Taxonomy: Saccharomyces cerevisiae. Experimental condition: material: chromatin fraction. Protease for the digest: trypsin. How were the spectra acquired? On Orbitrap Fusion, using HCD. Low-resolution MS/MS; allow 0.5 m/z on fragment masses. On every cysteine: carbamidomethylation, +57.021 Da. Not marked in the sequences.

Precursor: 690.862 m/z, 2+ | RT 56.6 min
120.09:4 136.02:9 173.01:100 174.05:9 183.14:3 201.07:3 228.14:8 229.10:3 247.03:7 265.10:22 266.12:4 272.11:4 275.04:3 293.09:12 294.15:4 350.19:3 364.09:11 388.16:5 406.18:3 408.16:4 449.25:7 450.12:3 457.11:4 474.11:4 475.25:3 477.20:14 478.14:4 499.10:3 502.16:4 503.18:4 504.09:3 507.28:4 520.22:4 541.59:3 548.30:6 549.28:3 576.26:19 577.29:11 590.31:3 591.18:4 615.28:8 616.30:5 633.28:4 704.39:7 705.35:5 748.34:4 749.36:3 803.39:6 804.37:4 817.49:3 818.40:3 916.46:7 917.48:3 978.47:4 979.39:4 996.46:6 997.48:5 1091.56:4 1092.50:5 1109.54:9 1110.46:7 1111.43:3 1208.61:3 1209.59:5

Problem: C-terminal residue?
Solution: That is glycine (G).

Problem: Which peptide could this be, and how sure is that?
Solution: EYLNLPEHIVPG (confidence 99%)

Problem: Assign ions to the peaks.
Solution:
136.02  Y immonium
173.01  y2
265.10  a2
272.11  y3
275.04  b2-H2O
293.09  b2
388.16  b3-H2O
406.18  b3
502.16  b4-H2O
520.22  b4
615.28  b5-H2O
748.34  y7
978.47  b8-H2O
979.39  b8-NH3
996.46  b8
997.48  b8 13C
1091.56  b9-H2O
1092.50  b9-NH3
1109.54  b9
1110.46  b9 13C
1208.61  b10

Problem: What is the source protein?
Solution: Small ribosomal subunit protein eS10A (RPS10A, Q08745), residues 78 to 89 (shared; other genes: 1).

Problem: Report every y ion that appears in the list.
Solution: y2, y3 and y7.

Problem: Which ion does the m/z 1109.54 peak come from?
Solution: The peak at m/z 1109.54 belongs to b9, i.e. the first 9 residues (EYLNLPEHI), charge 1+.